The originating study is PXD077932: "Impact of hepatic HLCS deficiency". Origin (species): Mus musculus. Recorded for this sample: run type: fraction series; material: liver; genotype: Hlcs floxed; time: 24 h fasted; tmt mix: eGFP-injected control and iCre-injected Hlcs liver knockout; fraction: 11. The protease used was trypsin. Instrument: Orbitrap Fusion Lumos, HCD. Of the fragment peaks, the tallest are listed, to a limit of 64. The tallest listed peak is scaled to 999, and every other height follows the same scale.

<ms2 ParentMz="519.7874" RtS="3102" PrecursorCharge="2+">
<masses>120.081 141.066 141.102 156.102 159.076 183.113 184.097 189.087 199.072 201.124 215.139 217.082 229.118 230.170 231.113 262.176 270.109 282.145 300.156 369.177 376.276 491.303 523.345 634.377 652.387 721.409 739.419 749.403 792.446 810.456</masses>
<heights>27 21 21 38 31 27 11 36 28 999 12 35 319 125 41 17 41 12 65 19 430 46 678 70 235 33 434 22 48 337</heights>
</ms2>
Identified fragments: a2 (201.124), y2 (523.345), y4 (739.419), y1 (376.276), y5 (810.456), b2 (229.118), y3 (652.387), whole tag (230.170), y3-H2O (634.377), b3 (300.156), y5-H2O (792.446), internal SE-CO (189.087), internal SE (217.082), y4-H2O (721.409), internal AS (159.076), internal SE-H2O (199.072), immonium F (120.081), internal AS-H2O (141.066), b4-H2O (369.177), b3-H2O (282.145)
Putative IDs: {"DIASEFK[TMT6plex]": "99%"}
Formula: C44[13C]4H76N9[15N]O15
Monoisotopic mass: 1037.5596 Da
Error: +0.6 ppm
Explained intensity: 94%
Neutral mass: 1037.560 Da